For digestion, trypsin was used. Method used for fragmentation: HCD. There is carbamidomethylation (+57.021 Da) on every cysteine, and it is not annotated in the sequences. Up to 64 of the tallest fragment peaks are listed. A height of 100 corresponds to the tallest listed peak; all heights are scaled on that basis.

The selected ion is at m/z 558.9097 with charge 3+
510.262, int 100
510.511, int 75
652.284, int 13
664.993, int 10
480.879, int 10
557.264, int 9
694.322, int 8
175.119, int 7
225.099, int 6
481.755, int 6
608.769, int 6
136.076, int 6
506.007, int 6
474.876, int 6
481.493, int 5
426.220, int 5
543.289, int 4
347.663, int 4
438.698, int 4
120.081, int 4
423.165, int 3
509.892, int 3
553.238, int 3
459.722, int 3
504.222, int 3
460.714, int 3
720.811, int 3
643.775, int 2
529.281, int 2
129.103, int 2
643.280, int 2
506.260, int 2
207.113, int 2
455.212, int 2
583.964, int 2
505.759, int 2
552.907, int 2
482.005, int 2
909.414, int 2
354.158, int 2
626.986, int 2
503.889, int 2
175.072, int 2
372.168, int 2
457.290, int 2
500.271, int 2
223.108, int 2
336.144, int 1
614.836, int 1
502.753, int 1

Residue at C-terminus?
Arginine, R.

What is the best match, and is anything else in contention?
FSHSGSYSQHMNHR
Confidence: 99%

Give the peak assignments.
y1 175.119
y3 426.220
y4 557.264
y5 694.322
y5++ 347.663
y7 909.414
y7++ 455.212
y10++ 608.769
y11++ 652.284
y12++ 720.811
y12+++ 480.879
y13+++ 509.892
b3 372.168
y11-H2O++ 643.280
y11-NH3++ 643.775
b3-H2O 354.158
a2 207.113
parent-H2O+++ 552.907
parent-NH3+++ 553.238
imm(F) 120.081
imm(Y) 136.076